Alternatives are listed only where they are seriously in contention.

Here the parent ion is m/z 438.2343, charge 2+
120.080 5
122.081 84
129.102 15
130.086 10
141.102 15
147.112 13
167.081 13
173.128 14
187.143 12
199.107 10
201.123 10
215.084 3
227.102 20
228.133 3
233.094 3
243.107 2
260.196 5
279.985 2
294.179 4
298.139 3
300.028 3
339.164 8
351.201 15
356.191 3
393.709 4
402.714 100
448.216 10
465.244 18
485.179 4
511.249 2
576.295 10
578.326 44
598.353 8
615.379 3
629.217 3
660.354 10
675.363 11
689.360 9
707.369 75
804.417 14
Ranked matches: {"APEINGFK": "very strong"}
Modifications: none
Calculated mass: 874.4549 Da
Mass error: -0.9 ppm
Share of listed intensity explained: 65%
Bond coverage: 7 of 7
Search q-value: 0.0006
Neutral mass: 874.454 Da
Order not fixed by the main ion series: none
Annotation: 147.112 [y(1)] | 294.179 [y(2)] | 351.201 [y(3)] | 465.244 [y(4)] | 578.326 [y(5)] | 707.369 [y(6)] | 804.417 [y(7)] | 402.714 [y(7)^2] | 298.139 [b(3)] | 129.102 [y(1)-18] | 130.086 [y(1)-17] | 448.216 [y(4)-17] | 689.360 [y(6)-18] | 393.709 [y(7)-18^2] | 141.102 [a(2)] | 199.107 [PE-28 internal] | 227.102 [PE internal] | 228.133 [IN internal] | 511.249 [PEING internal] | 120.080 [F immonium]

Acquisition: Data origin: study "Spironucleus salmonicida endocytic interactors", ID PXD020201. Species sampled: Spironucleus salmonicida. Experimental condition: extract: native anti-HA co-immunoprecipitation eluate. Protein digestion was performed with trypsin. Analysis was carried out on Orbitrap Fusion Lumos.